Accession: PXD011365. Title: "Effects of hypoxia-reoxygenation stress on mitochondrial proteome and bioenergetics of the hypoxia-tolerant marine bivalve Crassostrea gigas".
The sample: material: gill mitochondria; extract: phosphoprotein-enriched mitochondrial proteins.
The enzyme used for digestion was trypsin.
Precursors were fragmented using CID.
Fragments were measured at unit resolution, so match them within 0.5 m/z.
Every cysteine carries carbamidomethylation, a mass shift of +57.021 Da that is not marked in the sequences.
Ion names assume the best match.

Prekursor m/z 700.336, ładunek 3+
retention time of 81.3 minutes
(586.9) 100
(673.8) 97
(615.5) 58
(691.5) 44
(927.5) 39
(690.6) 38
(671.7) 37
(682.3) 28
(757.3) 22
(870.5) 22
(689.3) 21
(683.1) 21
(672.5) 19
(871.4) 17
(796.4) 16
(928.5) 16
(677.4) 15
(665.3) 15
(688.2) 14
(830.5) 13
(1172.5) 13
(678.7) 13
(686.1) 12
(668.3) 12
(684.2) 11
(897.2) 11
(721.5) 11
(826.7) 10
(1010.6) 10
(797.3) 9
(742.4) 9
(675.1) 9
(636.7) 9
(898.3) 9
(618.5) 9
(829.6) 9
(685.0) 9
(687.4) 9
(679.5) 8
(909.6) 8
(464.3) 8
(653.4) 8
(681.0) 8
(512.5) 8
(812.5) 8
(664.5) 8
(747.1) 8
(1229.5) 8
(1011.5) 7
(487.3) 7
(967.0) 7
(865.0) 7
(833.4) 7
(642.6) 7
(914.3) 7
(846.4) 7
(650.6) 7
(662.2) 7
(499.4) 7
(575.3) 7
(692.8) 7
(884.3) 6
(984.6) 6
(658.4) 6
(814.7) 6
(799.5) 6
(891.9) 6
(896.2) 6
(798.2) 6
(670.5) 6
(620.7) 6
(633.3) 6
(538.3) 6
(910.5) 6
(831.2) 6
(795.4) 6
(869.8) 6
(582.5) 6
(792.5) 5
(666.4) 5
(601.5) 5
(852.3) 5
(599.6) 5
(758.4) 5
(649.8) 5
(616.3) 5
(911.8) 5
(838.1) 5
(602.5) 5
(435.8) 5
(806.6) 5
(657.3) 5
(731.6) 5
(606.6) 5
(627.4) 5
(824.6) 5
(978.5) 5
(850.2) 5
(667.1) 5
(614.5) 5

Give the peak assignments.
mz,ion
464.3,y4
538.3,y10^2
586.9,y11^2
615.5,y12^2
658.4,b7
665.3,y6
666.4,y6 M+1
671.7,y13^2
721.5,y14^2
757.3,b8
758.4,b8 M+1
826.7,y16^2
870.5,b9
927.5,y18^2 or b10
978.5,y9
1172.5,y11
1229.5,y12

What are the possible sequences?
{"MGGDSPIVLGPPPESSNESTK": 0.99}

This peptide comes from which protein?
DnaJ-like protein subfamily C member 5 (CGI_10010645, K1Q0Q8), residues 314 to 334; it is shared, with other genes numbering 1.

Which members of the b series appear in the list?
b7, b8 and b9.